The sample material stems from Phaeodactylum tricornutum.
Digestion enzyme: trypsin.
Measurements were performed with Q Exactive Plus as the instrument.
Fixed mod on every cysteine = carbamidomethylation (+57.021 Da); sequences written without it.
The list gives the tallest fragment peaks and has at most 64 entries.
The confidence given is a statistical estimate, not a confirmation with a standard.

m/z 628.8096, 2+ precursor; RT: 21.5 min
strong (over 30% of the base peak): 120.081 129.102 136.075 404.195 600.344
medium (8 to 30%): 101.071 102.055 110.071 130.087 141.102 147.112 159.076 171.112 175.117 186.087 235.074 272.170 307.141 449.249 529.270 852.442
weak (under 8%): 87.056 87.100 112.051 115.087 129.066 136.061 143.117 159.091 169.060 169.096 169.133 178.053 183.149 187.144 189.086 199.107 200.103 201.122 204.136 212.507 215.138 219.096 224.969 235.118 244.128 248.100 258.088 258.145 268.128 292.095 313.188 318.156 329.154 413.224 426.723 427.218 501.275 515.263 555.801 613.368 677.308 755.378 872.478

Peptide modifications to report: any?
Yes. To be listed: oxidation on M1.

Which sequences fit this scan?
M[+15.9949]SGLPHTIPCK (99%)

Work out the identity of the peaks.
110.07: imm. H, 129.10: y1-H2O+, 130.09: y1-NH3+, 147.11: y1+, 235.07: b2+, 258.15: int SGL, 292.10: b3+, 307.14: y2+, 404.20: y3+, 426.72: y7++, 427.22: b8++, 449.25: int LPHT, 755.38: y6+, 852.44: y7+

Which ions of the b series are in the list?
b2, b3 and b8.